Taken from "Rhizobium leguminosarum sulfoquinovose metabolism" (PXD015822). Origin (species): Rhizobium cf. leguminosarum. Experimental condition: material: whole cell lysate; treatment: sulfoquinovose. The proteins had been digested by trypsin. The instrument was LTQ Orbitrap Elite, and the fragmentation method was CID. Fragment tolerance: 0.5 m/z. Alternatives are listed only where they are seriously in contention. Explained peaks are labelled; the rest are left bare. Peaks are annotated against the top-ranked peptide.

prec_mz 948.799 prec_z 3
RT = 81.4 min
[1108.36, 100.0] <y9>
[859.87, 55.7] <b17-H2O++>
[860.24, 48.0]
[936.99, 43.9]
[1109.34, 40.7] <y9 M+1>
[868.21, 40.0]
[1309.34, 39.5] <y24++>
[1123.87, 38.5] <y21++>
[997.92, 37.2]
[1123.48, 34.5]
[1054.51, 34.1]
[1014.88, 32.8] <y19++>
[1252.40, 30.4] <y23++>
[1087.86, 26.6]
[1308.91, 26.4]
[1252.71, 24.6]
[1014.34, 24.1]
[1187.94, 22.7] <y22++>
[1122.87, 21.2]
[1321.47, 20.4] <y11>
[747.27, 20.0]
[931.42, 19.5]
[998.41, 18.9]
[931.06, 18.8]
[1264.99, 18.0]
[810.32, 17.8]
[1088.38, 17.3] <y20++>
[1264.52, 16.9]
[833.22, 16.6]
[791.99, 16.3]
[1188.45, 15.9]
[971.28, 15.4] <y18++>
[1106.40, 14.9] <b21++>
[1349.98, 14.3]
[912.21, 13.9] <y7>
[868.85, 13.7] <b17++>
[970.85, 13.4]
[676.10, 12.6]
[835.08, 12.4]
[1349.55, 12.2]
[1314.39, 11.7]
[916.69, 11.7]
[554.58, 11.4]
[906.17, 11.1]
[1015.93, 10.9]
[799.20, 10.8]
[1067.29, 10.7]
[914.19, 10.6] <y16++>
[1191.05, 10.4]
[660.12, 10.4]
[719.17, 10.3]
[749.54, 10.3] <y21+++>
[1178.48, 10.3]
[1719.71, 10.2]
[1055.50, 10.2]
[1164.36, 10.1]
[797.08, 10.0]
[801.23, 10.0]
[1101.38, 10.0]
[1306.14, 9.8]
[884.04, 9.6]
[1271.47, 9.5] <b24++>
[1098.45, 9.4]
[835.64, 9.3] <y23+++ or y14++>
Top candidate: QVLEEAFSGGGVHLVNVPVDYSENER
ID confidence: 0.99
Mods: none | Formula: C124H190N34O43 | Matched intensity: 38% | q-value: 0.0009 | Measured neutral mass: 2843.375 Da